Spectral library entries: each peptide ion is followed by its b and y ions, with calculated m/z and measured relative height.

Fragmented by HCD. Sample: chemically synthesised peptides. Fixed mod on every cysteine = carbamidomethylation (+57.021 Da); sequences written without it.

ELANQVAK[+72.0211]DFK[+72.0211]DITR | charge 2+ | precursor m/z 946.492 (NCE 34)
```text
• 1237.642 — 100 "y9",
• 851.462 — 49 "y6",
• 1166.605 — 45 "y8",
• 1336.711 — 42 "y10",
• 966.489 — 42 "y7",
• 175.119 — 32 "y1",
• 243.134 — 29 "b2",
• 389.251 — 22 "y3",
• 504.278 — 16 "y4",
• 704.394 — 12 "y5",
• 276.167 — 12 "y2",
• 1578.812 — 9 "y12",
• 556.273 — 8 "b5",
• 1464.769 — 7 "y11",
• 1649.849 — 5 "y13",
• 314.171 — 5 "b3",
• 428.214 — 5 "b4"
```

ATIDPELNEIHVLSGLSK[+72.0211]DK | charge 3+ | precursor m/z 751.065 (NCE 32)
```text
• 925.997 — 100 "y16++",
• 173.092 — 72 "b2",
• 919.509 — 35 "y8",
• 806.425 — 30 "y7",
• 401.203 — 27 "b4",
• 983.510 — 24 "y17++",
• 147.113 — 18 "y1",
• 1155.637 — 15 "y10",
• 1018.578 — 15 "y9",
• 812.949 — 14 "y14++",
• 578.322 — 14 "y10++",
• 549.288 — 8 "y4",
• 877.470 — 8 "y15++",
• 1268.721 — 7 "y11",
• 662.372 — 7 "y5",
• 1040.052 — 6 "y18++",
• 723.385 — 5 "b13++",
• 498.256 — 4 "b5",
• 756.407 — 4 "y13++",
• 1624.891 — 4 "y14",
• 331.690 — 3 "y5++",
• 1397.763 — 2 "y12",
• 1511.806 — 2 "y13",
• 509.793 — 2 "y9++"
```

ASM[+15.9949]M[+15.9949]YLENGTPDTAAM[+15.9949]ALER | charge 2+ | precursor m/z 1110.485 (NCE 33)
```text
• 1090.520 — 100 "y10",
• 175.119 — 32 "y1",
• 1248.589 — 31 "y12",
• 306.112 — 28 "b3",
• 1362.632 — 27 "y13",
• 1491.674 — 25 "y14",
• 878.440 — 23 "y8",
• 616.211 — 20 "b5",
• 1191.567 — 19 "y11",
• 417.246 — 19 "y3",
• 777.392 — 19 "y7",
• 453.147 — 17 "b4",
• 635.318 — 16 "y5",
• 304.162 — 16 "y2",
• 1604.758 — 12 "y15"
```